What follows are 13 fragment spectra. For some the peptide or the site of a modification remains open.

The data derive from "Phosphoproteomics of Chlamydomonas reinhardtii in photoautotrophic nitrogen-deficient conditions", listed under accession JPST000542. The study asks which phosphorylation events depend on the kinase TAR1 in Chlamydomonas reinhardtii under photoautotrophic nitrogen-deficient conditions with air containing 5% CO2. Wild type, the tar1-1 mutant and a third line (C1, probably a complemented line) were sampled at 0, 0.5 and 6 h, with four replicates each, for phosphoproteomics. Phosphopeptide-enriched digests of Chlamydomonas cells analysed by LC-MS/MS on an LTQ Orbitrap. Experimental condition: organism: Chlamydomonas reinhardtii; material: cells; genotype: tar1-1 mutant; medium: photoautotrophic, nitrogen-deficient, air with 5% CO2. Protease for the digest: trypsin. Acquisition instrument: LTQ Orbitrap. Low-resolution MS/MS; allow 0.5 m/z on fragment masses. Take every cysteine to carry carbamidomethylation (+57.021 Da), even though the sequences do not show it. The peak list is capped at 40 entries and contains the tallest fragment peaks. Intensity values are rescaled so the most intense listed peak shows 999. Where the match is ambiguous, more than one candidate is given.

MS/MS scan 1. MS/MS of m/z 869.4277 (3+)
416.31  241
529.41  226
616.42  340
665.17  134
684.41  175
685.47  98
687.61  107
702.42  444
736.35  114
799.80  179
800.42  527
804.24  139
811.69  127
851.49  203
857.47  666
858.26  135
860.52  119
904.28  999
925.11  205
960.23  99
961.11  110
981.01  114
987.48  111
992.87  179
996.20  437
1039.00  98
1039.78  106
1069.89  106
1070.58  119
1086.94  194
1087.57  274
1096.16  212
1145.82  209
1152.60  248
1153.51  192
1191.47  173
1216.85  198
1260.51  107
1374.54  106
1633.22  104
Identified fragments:
416.31 y3
529.41 y4
616.42 y5
904.28 y21^2
1191.47 y27^2
800.42 b8
804.24 b18^2
925.11 b22^2
996.20 b24^2
1039.78 b25^2
1096.16 b26^2
1152.60 b27^2
1216.85 b28^2
702.42 b8-H3PO4
Proposed peptide: S[Phospho]GSFNGAVPAAASPVAAAAGGGAASIIQR - 50%; alternatively SGS[Phospho]FNGAVPAAASPVAAAAGGGAASIIQR - 35%

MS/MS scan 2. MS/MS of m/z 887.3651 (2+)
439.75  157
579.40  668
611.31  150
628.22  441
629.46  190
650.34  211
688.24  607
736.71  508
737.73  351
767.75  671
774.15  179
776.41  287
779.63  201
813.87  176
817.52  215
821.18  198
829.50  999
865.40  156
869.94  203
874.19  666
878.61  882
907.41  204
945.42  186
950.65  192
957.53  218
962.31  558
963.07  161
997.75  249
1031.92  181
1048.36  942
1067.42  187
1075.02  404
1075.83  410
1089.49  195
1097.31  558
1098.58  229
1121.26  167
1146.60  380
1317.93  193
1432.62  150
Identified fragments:
579.40 y5
650.34 y6
817.52 y7
874.19 y8
945.42 y9
1089.49 y11
1146.60 y12
736.71 y16^2
628.22 b6
829.50 b9
957.53 b11
776.41 y8-H3PO4
1048.36 y12-H3PO4
688.24 y16-H3PO4^2
1432.62 b16-H3PO4
878.61 p-H2O^2
Proposed peptide: WDLGGVGGSAGS[Phospho]APAS[Phospho]PK - 75%; alternatively WDLGGVGGS[Phospho]AGSAPAS[Phospho]PK - 25%

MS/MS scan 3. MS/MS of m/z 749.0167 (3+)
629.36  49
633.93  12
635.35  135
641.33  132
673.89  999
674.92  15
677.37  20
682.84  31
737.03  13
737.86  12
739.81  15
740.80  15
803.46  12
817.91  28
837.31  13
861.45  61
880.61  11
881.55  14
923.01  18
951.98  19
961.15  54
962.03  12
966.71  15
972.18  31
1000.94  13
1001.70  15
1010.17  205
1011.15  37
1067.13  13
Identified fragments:
682.84 y12^2
817.91 y14^2
861.45 y15^2
1010.17 y18^2
673.89 y18^3
635.35 y17-H2O^3
961.15 y18-H3PO4^2
641.33 y17^3 or y18-H3PO4^3
Proposed peptide: LLPSLSNRPSLSNTS[Phospho]NS[Phospho]AAR - 20%; alternatively LLPSLSNRPSLS[Phospho]NTSNS[Phospho]AAR - 10%; alternatively LLPSLSNRPSLS[Phospho]NTS[Phospho]NSAAR - 10%; alternatively LLPSLSNRPS[Phospho]LSNTSNS[Phospho]AAR - 10%

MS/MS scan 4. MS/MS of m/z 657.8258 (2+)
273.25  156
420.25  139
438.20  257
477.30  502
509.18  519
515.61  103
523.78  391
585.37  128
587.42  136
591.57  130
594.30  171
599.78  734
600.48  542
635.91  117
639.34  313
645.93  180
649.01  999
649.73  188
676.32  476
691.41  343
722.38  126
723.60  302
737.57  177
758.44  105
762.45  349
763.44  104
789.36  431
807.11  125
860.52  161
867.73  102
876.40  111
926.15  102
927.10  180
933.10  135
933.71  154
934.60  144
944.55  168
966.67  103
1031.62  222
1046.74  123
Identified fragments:
676.32 y6
789.36 y7
860.52 y8
1031.62 y10
639.34 b7
944.55 b10
273.25 y3-H3PO4
420.25 y4-H3PO4
477.30 y5-H3PO4
691.41 y7-H3PO4
762.45 y8-H3PO4
876.40 y9-H3PO4
1046.74 y11-H3PO4
523.78 y11-H3PO4^2
438.20 b5-NH3
722.38 b8-H2O
649.01 p-H2O^2
763.44 y8-H3PO4 iso1
Proposed peptide: IGLGNALTGFGS[Phospho]K - 98%
Calculated mass: 1313.6381 Da
Intensity explained: 54%

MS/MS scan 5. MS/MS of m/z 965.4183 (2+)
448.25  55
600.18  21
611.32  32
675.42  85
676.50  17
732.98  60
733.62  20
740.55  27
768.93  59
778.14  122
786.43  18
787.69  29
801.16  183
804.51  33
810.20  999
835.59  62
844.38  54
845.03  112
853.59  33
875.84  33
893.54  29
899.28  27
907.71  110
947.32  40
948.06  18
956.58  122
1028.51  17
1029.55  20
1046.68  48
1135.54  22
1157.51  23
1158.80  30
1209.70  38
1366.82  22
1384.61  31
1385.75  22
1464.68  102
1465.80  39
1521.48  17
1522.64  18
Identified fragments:
675.42 y7
804.51 y8
1046.68 y10
1209.70 y11
732.98 y14^2
810.20 y16^2
893.54 y17^2
1029.55 y10-NH3
801.16 y16-H2O^2
786.43 b9-H3PO4
1028.51 b11-H3PO4
1157.51 b12-H3PO4
1384.61 b15-H3PO4
1464.68 b15-H2O or y14
956.58 p-H2O^2
676.50 y7 iso1
1385.75 b15-H3PO4 iso1
Proposed peptide: SGS[Phospho]PGPGTYELEGGLGPM[Oxidation]K - 85%; alternatively S[Phospho]GSPGPGTYELEGGLGPM[Oxidation]K - 15%
Calculated mass: 1928.8227 Da
Intensity explained: 65%

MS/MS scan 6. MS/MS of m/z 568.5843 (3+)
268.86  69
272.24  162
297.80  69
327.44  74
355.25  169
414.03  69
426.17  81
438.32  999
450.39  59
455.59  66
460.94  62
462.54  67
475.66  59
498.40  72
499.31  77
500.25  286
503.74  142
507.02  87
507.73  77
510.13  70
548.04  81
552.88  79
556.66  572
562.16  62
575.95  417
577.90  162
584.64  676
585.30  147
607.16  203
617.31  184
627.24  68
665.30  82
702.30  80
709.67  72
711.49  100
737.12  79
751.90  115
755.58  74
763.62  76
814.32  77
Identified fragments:
272.24 y2
607.16 y5
552.88 y10^2
355.25 b4
426.17 b5
584.64 b13^2
438.32 y4-H3PO4
503.74 y10-H3PO4^2
711.49 y15-H3PO4^2
500.25 b12-H3PO4^2
575.95 b13-H2O^2
Proposed peptide: LAAVASSAS[Phospho]ASTAPS[Phospho]PR - 35%; alternatively LAAVAS[Phospho]SASASTAPS[Phospho]PR - 35%; alternatively LAAVASS[Phospho]ASASTAPS[Phospho]PR - 20%

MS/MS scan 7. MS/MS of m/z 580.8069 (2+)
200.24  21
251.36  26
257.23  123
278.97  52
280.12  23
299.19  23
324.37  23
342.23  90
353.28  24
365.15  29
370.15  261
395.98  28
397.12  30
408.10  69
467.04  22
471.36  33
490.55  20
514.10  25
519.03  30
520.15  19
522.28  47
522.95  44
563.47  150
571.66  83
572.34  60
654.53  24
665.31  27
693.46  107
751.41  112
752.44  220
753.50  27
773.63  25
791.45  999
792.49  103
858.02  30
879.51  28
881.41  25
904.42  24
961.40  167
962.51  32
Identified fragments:
791.45 y7
904.42 y8
961.40 y9
200.24 b2
257.23 b3
370.15 b4
693.46 y7-H3PO4
353.28 b4-NH3
342.23 a4
571.66 p-H2O^2
792.49 y7 iso1
962.51 y9 iso1
Proposed peptide: AQGLPGS[Phospho]PILK - 90%
Calculated mass: 1159.6002 Da
Intensity explained: 62%

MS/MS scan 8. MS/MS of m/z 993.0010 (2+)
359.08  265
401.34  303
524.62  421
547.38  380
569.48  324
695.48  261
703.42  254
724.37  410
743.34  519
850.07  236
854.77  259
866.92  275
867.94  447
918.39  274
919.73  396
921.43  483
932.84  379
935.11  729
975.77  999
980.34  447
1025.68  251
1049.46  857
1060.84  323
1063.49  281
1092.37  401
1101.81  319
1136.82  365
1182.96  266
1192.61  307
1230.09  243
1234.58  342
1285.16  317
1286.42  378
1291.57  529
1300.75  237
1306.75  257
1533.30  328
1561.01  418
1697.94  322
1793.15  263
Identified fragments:
401.34 y3
569.48 y5
1049.46 y10
1234.58 y13
1291.57 y14
1192.61 b15
1697.94 b20
695.48 y7-H3PO4
1136.82 y13-H3PO4
1306.75 y15-H3PO4
866.92 y20-H3PO4^2
918.39 b12-H2O
Proposed peptide: GPQGLAGLGGGAAANGS[Phospho]PALLR - 90%
Calculated mass: 1983.9891 Da
Intensity explained: 29%

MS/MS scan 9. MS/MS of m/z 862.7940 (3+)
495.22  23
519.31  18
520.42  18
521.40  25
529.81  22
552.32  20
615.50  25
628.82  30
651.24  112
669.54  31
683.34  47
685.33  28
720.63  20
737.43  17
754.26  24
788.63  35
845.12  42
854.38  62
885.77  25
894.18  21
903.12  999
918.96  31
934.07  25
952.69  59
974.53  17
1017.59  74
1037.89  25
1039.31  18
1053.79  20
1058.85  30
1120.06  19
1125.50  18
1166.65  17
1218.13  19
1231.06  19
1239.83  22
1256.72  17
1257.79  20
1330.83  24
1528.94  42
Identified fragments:
1017.59 y9
628.82 y12^2
685.33 y13^2
903.12 y17^2
952.69 y18^2
1037.89 y20^2
683.34 b8
1330.83 b14
495.22 b6-H2O
552.32 b7-H2O
Proposed peptide: LSAVAAGLVPPLQLPAAGPTSGS[Phospho]YLR - 35%; alternatively LSAVAAGLVPPLQLPAAGPTS[Phospho]GSYLR - 25%; alternatively LSAVAAGLVPPLQLPAAGPTSGSY[Phospho]LR - 20%; alternatively LSAVAAGLVPPLQLPAAGPT[Phospho]SGSYLR - 10%

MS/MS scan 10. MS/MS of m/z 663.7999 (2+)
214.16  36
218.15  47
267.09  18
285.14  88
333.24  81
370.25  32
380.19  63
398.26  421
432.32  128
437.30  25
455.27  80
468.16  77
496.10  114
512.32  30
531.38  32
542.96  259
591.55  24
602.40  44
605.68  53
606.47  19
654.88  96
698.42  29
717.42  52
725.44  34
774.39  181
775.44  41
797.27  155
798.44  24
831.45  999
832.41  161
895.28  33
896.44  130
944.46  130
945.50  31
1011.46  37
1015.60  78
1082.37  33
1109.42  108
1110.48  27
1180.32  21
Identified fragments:
218.15 y2
333.24 y3
432.32 y4
531.38 y5
602.40 y6
717.42 y7
774.39 y8
831.45 y9
944.46 y10
1015.60 y11
496.10 b5
725.44 b8
895.28 b10
1109.42 b12
542.96 y12-H3PO4^2
214.16 b3-H3PO4
285.14 b4-H3PO4
398.26 b5-H3PO4
455.27 b6-H3PO4
512.32 b7-H3PO4
698.42 b9-H3PO4
797.27 b10-H3PO4
896.44 b11-H3PO4
1011.46 b12-H3PO4
468.16 a5
654.88 p-H2O^2
775.44 y8 iso1
798.44 b10-H3PO4 iso1
832.41 y9 iso1
945.50 y10 iso1
1110.48 b12 iso1
Proposed peptide: SGS[Phospho]AIGGDAVVDAK - 70%; alternatively S[Phospho]GSAIGGDAVVDAK - 25%

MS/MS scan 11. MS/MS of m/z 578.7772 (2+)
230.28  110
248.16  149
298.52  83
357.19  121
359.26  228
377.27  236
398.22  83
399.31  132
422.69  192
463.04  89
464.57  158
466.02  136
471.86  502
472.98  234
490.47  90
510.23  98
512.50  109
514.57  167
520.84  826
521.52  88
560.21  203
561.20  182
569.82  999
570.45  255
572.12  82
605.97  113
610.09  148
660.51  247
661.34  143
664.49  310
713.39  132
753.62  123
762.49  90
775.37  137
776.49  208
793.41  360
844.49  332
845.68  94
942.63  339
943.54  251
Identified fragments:
248.16 y2
377.27 y3
490.47 y4
660.51 y6
775.37 y7
942.63 y8
471.86 y8^2
610.09 b5
359.26 y3-H2O
844.49 y8-H3PO4
399.31 b4-H3PO4
762.49 b7-H2O
569.82 p-H2O^2
845.68 y8-H3PO4 iso1
943.54 y8 iso1
Proposed peptide: LTS[Phospho]DLGIETK - 99%
Calculated mass: 1155.5424 Da
Intensity explained: 46%

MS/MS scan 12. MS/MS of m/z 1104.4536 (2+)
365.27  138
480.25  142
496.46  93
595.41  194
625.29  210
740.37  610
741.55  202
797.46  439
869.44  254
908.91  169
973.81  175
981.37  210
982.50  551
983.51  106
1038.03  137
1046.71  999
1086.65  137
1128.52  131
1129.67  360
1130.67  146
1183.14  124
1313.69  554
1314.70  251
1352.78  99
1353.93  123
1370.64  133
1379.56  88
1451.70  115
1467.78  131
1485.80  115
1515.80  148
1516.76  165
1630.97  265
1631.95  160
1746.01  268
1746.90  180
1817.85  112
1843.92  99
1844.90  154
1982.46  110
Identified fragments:
365.27 y3
480.25 y4
595.41 y5
797.46 y7
496.46 b4
625.29 b5
740.37 b6
869.44 b7
982.50 b8
1129.67 b9
981.37 y9-H3PO4
1128.52 y10-H3PO4
1370.64 y12-H3PO4
1313.69 b11-H3PO4
1515.80 b13-H3PO4
908.91 b16-H3PO4^2
741.55 b6 iso1
983.51 b8 iso1
1130.67 b9 iso1
1314.70 b11-H3PO4 iso1
1516.76 b13-H3PO4 iso1
Proposed peptide: RLPEEDELFS[Phospho]DSDDDAFK - 95%
Calculated mass: 2206.8944 Da
Intensity explained: 59%

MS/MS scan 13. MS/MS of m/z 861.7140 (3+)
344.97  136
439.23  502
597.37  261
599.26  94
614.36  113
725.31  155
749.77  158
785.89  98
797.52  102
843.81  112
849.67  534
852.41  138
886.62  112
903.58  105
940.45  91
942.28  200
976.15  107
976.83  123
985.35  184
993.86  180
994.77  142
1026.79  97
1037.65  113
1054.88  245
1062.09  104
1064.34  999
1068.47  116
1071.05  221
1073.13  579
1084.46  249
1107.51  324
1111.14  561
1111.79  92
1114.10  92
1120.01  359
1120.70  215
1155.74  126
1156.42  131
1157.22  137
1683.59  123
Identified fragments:
439.23 y3
597.37 y5
725.31 y7
940.45 y10
1068.47 y12
785.89 y18^2
1120.01 y26^2
344.97 b4
614.36 b7
942.28 b11
1084.46 b13
886.62 b22^2
993.86 b25^2
1037.65 b26^2
1073.13 b27^2
843.81 y21-H3PO4^2
1071.05 y26-H3PO4^2
1111.14 y26-H2O^2
1064.34 b27-H2O^2
1107.51 b28-H3PO4^2
1156.42 b28^2 or b29-H3PO4^2
Proposed peptide: GSEAPATADAAAAATTGTAGGASGASAS[Phospho]PR - 85%
Calculated mass: 2582.1246 Da
Intensity explained: 66%